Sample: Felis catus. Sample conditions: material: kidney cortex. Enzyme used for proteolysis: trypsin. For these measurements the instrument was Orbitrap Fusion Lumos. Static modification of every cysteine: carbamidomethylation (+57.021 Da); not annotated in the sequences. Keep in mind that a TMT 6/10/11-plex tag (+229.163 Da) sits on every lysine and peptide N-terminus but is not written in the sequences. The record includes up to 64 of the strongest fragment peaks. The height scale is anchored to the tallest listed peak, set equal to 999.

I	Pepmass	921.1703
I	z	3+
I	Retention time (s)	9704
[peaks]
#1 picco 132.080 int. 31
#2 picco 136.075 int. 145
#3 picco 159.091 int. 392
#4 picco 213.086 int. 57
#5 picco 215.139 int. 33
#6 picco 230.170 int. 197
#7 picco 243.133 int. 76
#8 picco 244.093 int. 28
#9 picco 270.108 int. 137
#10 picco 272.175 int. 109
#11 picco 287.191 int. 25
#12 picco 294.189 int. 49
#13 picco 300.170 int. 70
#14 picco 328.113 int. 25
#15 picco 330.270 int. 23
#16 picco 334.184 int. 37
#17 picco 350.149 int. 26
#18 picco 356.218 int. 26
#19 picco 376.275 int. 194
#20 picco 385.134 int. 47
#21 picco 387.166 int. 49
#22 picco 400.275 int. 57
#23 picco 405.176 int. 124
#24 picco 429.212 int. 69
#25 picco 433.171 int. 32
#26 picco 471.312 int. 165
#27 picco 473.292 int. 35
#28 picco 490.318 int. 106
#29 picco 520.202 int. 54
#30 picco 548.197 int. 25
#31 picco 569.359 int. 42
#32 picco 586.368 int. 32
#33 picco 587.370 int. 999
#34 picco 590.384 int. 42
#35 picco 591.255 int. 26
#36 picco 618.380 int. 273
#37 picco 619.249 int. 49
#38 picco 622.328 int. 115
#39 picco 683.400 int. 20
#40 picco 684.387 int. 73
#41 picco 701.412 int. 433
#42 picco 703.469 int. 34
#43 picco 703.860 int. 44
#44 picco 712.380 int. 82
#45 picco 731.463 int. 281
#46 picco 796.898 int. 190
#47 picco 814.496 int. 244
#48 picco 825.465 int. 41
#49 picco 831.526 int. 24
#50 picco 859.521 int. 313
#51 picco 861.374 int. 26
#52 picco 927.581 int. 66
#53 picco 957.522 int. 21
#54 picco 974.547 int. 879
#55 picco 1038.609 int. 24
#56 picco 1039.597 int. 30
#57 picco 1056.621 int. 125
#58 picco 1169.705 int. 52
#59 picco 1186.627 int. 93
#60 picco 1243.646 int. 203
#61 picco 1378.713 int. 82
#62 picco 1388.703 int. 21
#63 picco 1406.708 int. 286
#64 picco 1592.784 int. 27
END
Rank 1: GLAFIQDPDGYWIEILNPNK (secure)
Elemental formula: C124[13C]8H199N27[15N]2O35 | Share of listed intensity explained: 88% | Backbone bonds with an ion: 18 of 19 | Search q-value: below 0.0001 | Source protein: Lactoylglutathione lyase (GLO1, A0ABI7ZTD3) | Observed mass: 2760.489 Da | Order not fixed by the main ion series: P8-D9
Annotated peaks: y1 at 376.275, y2 at 490.318, y3 at 587.370, y3++ at 294.189, y4 at 701.412, y5 at 814.496, y6 at 927.581, y7 at 1056.621, y8 at 1169.705, b1 at 287.191, b2 at 400.275, b3 at 471.312, b4 at 618.380, b5 at 731.463, b6 at 859.521, b7 at 974.547, b9 at 1186.627, b10 at 1243.646, b11 at 1406.708, b12 at 1592.784, y2-NH3 at 473.292, y3-H2O at 569.359, y4-H2O at 683.400, y4-NH3 at 684.387, y7-H2O at 1038.609, y7-NH3 at 1039.597, b7-NH3 at 957.522, b11-H2O at 1388.703, a4 at 590.384, a5 at 703.469, a6 at 831.526, a11 at 1378.713, internal DP at 213.086, internal IE-CO at 215.139, internal IE at 243.133, internal QD at 244.093, internal PDG at 270.108, internal WI-CO at 272.175, internal WI at 300.170, internal DPD at 328.113, internal YW at 350.149, internal IEI at 356.218, internal DPDG at 385.134, internal WIE at 429.212, internal PDGY at 433.171, internal PDGYW at 619.249, imm. Y at 136.075, imm. W at 159.091, whole tag at 230.170